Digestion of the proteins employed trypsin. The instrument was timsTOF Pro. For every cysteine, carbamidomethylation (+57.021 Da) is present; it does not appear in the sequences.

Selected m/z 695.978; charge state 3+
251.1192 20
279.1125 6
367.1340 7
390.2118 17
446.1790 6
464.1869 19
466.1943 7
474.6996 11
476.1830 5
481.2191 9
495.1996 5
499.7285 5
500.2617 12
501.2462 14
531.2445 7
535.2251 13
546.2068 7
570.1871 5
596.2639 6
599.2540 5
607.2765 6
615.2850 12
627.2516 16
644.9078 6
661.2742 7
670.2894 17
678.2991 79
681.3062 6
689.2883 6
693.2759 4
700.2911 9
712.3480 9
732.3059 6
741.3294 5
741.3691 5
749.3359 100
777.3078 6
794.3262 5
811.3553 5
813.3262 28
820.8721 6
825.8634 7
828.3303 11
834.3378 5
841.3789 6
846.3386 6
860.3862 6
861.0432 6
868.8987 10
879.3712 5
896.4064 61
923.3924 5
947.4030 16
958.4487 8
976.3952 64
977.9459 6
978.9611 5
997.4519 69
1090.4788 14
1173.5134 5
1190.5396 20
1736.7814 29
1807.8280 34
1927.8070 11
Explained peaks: 749.34 = y6, 678.30 = y5, 997.45 = y8, 976.40 = b8, 896.41 = y7, 1807.83 = y15, 1736.78 = y14, 813.33 = b7, 251.12 = a2, 1190.54 = b10, 464.19 = internal-PHND, 390.21 = y3, 627.25 = internal-PHNDY, 501.25 = y4-NH3, 500.26 = y4-H2O, 868.90 = y14(2+), 661.27 = y5-NH3, 367.13 = internal-HND, 860.39 = y14-NH3(2+), 279.11 = b2, 732.31 = y6-NH3, 977.95 = y16(2+), 1173.51 = b10-NH3, 879.37 = y7-NH3, 811.36 = y13-H2O(2+)
Proposed peptides:
  MFAPHNDYITFACQWGK (0.99)
Mods: only the fixed ones
Formula: C96H132N24O25S2
Calculated monoisotopic mass: 2084.9237 Da
Matched intensity: 69%
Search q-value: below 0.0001
Protein match: Complement factor H-related protein 2-like isoform X1 (LOC109059361, A0A9Q9XYA2)
Neutral mass: 2084.912 Da
Residues the ladder does not order: P4-D7, C13-Q14, W15-K17